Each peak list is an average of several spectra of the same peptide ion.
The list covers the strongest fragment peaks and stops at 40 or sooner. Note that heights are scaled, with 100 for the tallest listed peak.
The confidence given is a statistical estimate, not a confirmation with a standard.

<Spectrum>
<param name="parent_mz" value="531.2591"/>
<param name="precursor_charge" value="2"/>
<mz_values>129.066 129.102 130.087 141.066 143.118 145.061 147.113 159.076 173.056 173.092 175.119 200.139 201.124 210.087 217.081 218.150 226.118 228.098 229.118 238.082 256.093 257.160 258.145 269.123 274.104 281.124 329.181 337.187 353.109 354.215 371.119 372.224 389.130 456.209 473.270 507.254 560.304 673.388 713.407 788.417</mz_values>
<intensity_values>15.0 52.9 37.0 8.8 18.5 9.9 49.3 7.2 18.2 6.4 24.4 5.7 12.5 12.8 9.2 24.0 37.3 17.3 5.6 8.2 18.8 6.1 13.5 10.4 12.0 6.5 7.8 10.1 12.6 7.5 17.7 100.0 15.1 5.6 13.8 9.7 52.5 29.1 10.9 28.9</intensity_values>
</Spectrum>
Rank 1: N(+0.98)GTDISTPQK
Confidence in the match: 0.99
Also possible: -
Elemental formula: C43H72N12O19
Backbone bonds with an ion: 7 of 9
Matched peaks:
m/z 147.113: y1
m/z 372.224: y3
m/z 473.270: y4
m/z 560.304: y5
m/z 673.388: y6
m/z 788.417: y7
m/z 173.056: b2
m/z 274.104: b3
m/z 389.130: b4
m/z 129.102: y1-H2O
m/z 130.087: y1-NH3
m/z 257.160: y2-H2O
m/z 258.145: y2-NH3
m/z 354.215: y3-H2O
m/z 256.093: b3-H2O
m/z 371.119: b4-H2O
m/z 145.061: a2
m/z 141.066: GT-H2O internal
m/z 159.076: GT internal
m/z 201.124: IS internal
m/z 217.081: TD internal
m/z 226.118: PQ internal
m/z 229.118: DI internal

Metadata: The sample is from Escherichia coli. Acquired with HCD fragmentation.